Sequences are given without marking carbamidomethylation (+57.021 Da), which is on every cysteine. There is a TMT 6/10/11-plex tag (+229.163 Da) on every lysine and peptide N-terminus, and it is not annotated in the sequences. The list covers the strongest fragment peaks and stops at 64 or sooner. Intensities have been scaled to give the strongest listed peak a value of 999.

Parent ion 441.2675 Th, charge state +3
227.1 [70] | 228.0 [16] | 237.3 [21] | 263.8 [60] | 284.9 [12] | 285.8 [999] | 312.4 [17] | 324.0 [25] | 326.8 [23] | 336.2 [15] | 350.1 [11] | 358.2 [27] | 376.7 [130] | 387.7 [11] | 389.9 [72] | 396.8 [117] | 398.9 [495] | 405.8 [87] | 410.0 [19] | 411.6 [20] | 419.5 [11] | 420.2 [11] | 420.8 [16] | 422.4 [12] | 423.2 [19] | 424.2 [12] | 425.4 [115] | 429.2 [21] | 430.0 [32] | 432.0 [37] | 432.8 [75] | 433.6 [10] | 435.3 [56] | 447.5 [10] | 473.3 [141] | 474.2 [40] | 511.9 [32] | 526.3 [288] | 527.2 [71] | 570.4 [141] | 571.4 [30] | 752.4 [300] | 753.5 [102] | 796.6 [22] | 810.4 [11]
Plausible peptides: {"QPAPEPPK": 0.99}
Monoisotopic mass: 1320.7807 Da; Error: -0.0 ppm; Bonds covered: 3 of 7; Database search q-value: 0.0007; From protein: Serine/arginine repetitive matrix protein 2 (SRRM2, Q9UQ35); Position in protein: 162-169; Species: Homo sapiens; Residues whose order the peaks leave open: Q1-A3, P4-E5, P7-K8
Fragment assignments:
227.1 [70] [unassigned] | 228.0 [16] [unassigned] | 237.3 [21] [y2²⁺] | 263.8 [60] [unassigned] | 284.9 [12] [unassigned] | 285.8 [999] [y3²⁺] | 312.4 [17] [unassigned] | 324.0 [25] [unassigned] | 326.8 [23] [unassigned] | 336.2 [15] [unassigned] | 350.1 [11] [unassigned] | 358.2 [27] [unassigned] | 376.7 [130] [b5²⁺] | 387.7 [11] [unassigned] | 389.9 [72] [y5-H2O²⁺] | 396.8 [117] [unassigned] | 398.9 [495] [y5²⁺] | 405.8 [87] [unassigned] | 410.0 [19] [unassigned] | 411.6 [20] [unassigned] | 419.5 [11] [unassigned] | 420.2 [11] [unassigned] | 420.8 [16] [unassigned] | 422.4 [12] [unassigned] | 423.2 [19] [unassigned] | 424.2 [12] [unassigned] | 425.4 [115] [b6²⁺ or y6-H2O²⁺] | 429.2 [21] [unassigned] | 430.0 [32] [unassigned] | 432.0 [37] [unassigned] | 432.8 [75] [unassigned] | 433.6 [10] [unassigned] | 435.3 [56] [precursor-H2O³⁺] | 447.5 [10] [unassigned] | 473.3 [141] [y2] | 474.2 [40] [y2 isotope] | 511.9 [32] [unassigned] | 526.3 [288] [b3] | 527.2 [71] [b3 isotope] | 570.4 [141] [y3] | 571.4 [30] [y3 isotope] | 752.4 [300] [b5] | 753.5 [102] [b5 isotope] | 796.6 [22] [y5] | 810.4 [11] [unassigned]

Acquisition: Biological source: Homo sapiens. The sample: material: cells (streptavidin-enriched proximity-labeled proteins); genotype: doxycycline-inducible AT1R-APEX overexpression; extract: biotin-streptavidin enrichment; method: TMT multiplexed labeling, Orbitrap. Digestion was done with trypsin. For these spectra the fragmentation method was CID. Fragment masses are of low resolution, good to about 0.5 m/z.